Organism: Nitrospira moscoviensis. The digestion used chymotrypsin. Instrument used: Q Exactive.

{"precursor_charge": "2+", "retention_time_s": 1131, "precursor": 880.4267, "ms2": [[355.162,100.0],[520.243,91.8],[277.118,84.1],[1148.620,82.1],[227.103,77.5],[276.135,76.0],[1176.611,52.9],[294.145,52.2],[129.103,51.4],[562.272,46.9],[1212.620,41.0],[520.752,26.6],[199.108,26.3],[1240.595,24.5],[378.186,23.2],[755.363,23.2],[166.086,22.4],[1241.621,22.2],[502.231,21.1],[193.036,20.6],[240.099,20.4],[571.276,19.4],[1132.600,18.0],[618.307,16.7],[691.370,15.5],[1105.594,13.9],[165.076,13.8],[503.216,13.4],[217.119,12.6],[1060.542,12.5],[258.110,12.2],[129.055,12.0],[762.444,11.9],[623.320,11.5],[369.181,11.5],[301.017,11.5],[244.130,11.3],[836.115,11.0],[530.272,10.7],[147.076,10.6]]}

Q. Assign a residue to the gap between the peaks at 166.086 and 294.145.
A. The gap is 128.059, which matches glutamine (Q), residue mass 128.059.

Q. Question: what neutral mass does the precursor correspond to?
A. 1758.839 Da, where the mass equals 2 times (m/z − 1.00728).

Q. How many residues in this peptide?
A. Number of residues: 15.

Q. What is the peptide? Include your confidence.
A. RM(+15.99)NTVHVGETVPEQF
Certainty: near certain, 99%

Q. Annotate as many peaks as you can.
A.
- 355.162: internal PEQ
- 520.243: y4
- 277.118: y2-NH3
- 276.135: y2-H2O
- 1176.611: b11-CH4SO
- 294.145: y2
- 562.272: b10-H2O 2+
- 520.752: b9 2+
- 755.363: b6
- 166.086: y1
- 1241.621: y11
- 502.231: y4-H2O
- 571.276: b10 2+
- 618.307: b5
- 691.370: b6-CH4SO
- 503.216: y4-NH3